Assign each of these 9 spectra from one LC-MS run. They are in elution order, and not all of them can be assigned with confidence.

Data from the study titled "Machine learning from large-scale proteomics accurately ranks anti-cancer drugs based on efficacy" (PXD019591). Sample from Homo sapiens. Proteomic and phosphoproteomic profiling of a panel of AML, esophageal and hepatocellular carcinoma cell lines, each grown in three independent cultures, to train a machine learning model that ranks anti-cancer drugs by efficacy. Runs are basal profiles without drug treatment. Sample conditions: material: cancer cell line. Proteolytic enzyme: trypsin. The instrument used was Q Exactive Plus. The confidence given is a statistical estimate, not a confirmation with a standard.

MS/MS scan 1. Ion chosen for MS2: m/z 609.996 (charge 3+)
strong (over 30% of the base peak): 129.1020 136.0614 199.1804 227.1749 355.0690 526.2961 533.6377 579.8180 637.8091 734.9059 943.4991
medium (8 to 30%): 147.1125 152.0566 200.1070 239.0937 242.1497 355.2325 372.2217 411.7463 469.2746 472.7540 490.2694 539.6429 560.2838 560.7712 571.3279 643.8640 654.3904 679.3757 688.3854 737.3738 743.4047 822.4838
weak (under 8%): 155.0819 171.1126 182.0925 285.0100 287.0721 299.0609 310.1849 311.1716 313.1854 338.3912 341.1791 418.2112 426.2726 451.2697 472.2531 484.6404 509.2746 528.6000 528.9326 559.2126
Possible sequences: unassigned

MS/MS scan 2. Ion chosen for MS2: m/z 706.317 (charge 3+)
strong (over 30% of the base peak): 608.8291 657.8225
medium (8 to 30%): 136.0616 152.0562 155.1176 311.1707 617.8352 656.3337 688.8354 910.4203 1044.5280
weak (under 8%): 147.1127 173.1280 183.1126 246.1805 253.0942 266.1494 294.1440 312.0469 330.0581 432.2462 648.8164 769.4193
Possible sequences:
#1 S(ph)IQGSSTSSSASSTLSHGEVK: 75%
Peak labels: 147.1127 = y1, 183.1126 = b2-H3PO4, 246.1805 = y2, 253.0942 = a2, 311.1707 = b3-H3PO4, 432.2462 = y4, 656.3337 = y6, 688.8354 = y14^2+, 769.4193 = y7, 910.4203 = y19-NH3^2+, 1044.5280 = y10

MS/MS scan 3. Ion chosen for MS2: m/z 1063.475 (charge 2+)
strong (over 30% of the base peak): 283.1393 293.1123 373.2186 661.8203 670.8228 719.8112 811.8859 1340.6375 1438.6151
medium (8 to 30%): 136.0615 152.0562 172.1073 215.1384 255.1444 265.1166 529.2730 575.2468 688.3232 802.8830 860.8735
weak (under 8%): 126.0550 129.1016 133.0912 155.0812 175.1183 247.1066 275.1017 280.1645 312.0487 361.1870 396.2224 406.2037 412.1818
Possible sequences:
#1 EYIPGQPPLSQSSDSS(ph)PTR: 80%
#2 EYIPGQPPLSQSSDS(ph)SPTR: 5%
Source protein: Bifunctional glutamate/proline--tRNA ligase (EPRS1, P07814)
Peak labels, assuming the first: 155.0812 = int PG, 175.1183 = y1, 265.1166 = a2, 275.1017 = b2-H2O, 283.1393 = int PGQ, 293.1123 = b2, 373.2186 = y3, 396.2224 = int IPGQ, 529.2730 = y5-H3PO4, 670.8228 = y13-H3PO4^2+, 688.3232 = b6, 719.8112 = y13^2+, 811.8859 = y16-H3PO4^2+, 860.8735 = y16^2+, 1340.6375 = y13-H3PO4, 1438.6151 = y13

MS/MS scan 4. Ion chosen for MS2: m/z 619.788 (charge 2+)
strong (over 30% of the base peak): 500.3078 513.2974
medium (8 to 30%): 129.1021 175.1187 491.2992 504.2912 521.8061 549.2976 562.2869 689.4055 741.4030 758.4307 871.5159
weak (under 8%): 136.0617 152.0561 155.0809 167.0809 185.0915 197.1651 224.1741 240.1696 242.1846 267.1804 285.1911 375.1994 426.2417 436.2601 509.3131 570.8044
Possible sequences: unassigned

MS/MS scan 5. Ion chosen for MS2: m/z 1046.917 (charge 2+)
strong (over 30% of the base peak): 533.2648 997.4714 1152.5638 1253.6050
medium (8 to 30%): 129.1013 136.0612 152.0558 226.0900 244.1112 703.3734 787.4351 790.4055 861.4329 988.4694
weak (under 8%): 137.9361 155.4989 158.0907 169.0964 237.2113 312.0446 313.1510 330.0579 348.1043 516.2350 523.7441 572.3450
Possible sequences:
#1 S(ph)SSMS(ph)SLTGAYASGIPSSSR: 10%
#2 S(ph)SSMSS(ph)LTGAYASGIPSSSR: 10%
#3 SSSMS(ph)S(ph)LTGAYASGIPSSSR: 10%
#4 SS(ph)SMS(ph)SLTGAYASGIPSSSR: 10%
Peak labels, assuming the first: 158.0907 = y1-NH3, 516.2350 = y5-NH3, 533.2648 = y5, 703.3734 = y7, 790.4055 = y8, 861.4329 = y9, 1152.5638 = y12, 1253.6050 = y13

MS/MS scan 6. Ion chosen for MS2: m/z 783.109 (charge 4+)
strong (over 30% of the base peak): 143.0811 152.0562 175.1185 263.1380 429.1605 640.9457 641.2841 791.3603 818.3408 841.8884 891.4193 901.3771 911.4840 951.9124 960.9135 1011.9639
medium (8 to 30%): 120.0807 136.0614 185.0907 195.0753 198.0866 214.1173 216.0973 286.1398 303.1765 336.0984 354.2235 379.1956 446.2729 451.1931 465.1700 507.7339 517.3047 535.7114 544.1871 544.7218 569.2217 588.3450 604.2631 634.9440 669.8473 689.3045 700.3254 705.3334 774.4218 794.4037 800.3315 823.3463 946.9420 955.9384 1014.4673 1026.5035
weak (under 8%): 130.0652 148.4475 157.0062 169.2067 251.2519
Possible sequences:
#1 ETDTSALAAGSSQEVTY(ph)AQLDHWALTQR: 90%
Monoisotopic mass: 3128.4088 Da | Intensity explained: 37% | Bonds covered: 12 of 27 | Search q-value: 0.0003 | Source protein: Leukocyte-associated immunoglobulin-like receptor 1 (LAIR1, Q6GTX8)
Peak labels: 175.1185 = y1, 198.0866 = int AGS-H2O, 216.0973 = int AGS, 303.1765 = y2, 429.1605 = b4-H2O, 517.3047 = y4, 588.3450 = y5, 669.8473 = y11^2+, 774.4218 = y6, 791.3603 = y12^2+, 841.8884 = y13^2+, 891.4193 = y14^2+, 911.4840 = y7, 946.9420 = y15-H2O^2+, 955.9384 = y15^2+, 1026.5035 = y8

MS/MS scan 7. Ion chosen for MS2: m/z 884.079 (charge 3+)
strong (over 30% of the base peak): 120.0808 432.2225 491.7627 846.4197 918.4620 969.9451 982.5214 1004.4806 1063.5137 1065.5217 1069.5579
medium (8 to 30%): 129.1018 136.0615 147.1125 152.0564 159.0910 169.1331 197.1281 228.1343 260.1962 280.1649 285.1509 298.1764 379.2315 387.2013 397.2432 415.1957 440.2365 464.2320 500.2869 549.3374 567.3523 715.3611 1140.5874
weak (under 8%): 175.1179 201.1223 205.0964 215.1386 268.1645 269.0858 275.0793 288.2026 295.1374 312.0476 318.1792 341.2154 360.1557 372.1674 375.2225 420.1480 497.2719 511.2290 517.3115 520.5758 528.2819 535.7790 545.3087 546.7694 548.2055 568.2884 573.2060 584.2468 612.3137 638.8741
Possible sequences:
#1 FGINIPS(ph)PEHSNTIDVC(cam)NTVDIK: 50%
#2 FGINIPSPEHS(ph)NTIDVC(cam)NTVDIK: 20%
#3 FGINIPSPEHSNT(ph)IDVC(cam)NTVDIK: 20%
Source protein: E3 ubiquitin-protein ligase MSL2 (MSL2, Q9HCI7)
Peak labels, assuming the first: 120.0808 = immonium F, 129.1018 = y1-H2O, 147.1125 = y1, 205.0964 = b2, 260.1962 = y2, 318.1792 = b3, 375.2225 = y3, 415.1957 = b4-NH3, 432.2225 = b4, 517.3115 = a5, 528.2819 = b5-NH3, 545.3087 = b5, 1004.4806 = y18-H3PO4^2+, 1063.5137 = y9

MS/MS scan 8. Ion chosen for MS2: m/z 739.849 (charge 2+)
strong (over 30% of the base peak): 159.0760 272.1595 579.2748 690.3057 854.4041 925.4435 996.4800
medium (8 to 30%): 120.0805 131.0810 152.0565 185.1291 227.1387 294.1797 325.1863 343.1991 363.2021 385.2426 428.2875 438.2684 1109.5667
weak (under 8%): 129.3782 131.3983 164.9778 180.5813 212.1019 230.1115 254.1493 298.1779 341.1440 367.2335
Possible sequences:
#1 SALLAAFQSES(ph)FK: 90%
#2 SALLAAFQS(ph)ESFK: 5%
Monoisotopic mass: 1477.6854 Da | Intensity explained: 75% | Bonds covered: 4 of 12 | Source protein: Protein DOP1B (DOP1B, Q9Y3R5)
Peak labels, assuming the first: 120.0805 = immonium F, 131.0810 = a2, 159.0760 = b2, 185.1291 = int AL, 254.1493 = b3-H2O, 272.1595 = b3, 294.1797 = y2, 363.2021 = y3-H3PO4, 367.2335 = b4-H2O, 385.2426 = b4, 438.2684 = b5-H2O, 579.2748 = y5-H3PO4, 854.4041 = y7-H3PO4, 925.4435 = y8-H3PO4, 996.4800 = y9-H3PO4, 1109.5667 = y10-H3PO4

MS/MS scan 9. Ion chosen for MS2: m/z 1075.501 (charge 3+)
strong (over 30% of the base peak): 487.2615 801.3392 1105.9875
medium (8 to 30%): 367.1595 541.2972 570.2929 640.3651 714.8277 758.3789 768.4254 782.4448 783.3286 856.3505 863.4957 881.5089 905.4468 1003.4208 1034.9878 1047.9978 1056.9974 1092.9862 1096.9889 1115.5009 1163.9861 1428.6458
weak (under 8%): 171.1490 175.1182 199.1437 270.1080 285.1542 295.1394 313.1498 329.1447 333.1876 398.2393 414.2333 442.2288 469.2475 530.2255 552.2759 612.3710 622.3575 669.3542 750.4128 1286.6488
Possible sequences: no peptide assigned